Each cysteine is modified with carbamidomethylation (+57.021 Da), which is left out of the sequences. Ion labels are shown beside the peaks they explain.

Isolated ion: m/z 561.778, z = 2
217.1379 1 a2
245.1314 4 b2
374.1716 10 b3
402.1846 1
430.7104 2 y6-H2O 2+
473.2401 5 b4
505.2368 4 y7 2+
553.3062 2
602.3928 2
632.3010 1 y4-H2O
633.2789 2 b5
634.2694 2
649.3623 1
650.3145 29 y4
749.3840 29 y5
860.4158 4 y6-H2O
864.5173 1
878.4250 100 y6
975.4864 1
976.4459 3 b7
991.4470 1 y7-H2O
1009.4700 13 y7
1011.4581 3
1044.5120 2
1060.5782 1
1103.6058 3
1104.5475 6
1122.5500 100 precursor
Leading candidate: LMEVCK[hydroxyisobutyryl]EK (fairly confident, 85%) or none of these (doubtful, 15%)
Elemental formula: C47H83N11O16S2 | Matched intensity: 92% | Backbone bonds with an ion: 6 of 7 | Protein: Eukaryotic translation initiation factor 3 subunit H (Eif3h, Q91WK2) | Protein positions: 173-180 | Protein's organism: Mus musculus | Precursor neutral mass: 1121.541 Da

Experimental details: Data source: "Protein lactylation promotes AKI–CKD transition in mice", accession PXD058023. The sample comes from Mus musculus. The sample: material: kidney. The digest was prepared with trypsin. Tandem mass spectra were obtained on timsTOF Pro. Multiply charged fragments may be listed at their singly charged m/z, since the data were charge-deconvoluted.